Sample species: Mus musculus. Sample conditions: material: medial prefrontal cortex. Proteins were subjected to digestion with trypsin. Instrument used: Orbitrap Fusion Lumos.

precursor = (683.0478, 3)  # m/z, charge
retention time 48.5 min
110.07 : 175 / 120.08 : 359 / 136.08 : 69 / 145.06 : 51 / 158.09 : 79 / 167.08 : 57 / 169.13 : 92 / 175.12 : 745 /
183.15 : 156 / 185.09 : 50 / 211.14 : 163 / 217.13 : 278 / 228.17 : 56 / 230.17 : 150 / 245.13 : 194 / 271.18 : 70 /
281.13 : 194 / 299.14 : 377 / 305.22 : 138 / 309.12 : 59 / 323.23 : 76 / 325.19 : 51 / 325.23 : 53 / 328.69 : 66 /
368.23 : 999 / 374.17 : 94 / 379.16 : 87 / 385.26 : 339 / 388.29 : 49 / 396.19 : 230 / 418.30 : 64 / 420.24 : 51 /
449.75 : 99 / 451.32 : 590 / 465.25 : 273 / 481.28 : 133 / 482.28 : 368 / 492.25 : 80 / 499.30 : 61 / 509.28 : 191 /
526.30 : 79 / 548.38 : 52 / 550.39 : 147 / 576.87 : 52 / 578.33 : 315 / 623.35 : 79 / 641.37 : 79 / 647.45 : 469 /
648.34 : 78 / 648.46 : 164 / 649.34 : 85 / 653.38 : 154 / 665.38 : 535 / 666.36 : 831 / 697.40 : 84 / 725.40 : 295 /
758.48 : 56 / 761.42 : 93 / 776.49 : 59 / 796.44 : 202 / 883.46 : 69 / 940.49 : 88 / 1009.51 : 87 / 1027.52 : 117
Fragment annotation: immonium F 120.08, tag ion 305.22, internal PFE 374.17, y1 451.32, b1 465.25, y2 550.39, b2 578.33, y3 647.45, a3 697.40, b3 725.40, y4-H2O 758.48, y4 776.49, b4 796.44, b5 883.46, b6 940.49, b7-H2O 1009.51, b7 1027.52
Call: (tmtpro)-C(cam)LFASGSPFEPVK(tmtpro)
Confidence: 99%
Formula: C82[13C]14H149N17[15N]4O25S | Precursor mass error: +5.4 ppm | Intensity explained: 29% | Cleavages seen: 11 of 12 | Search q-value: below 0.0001 | Organism: Mus musculus | Measured neutral mass: 2046.122 Da | Order not shown by the fragments: P8-F9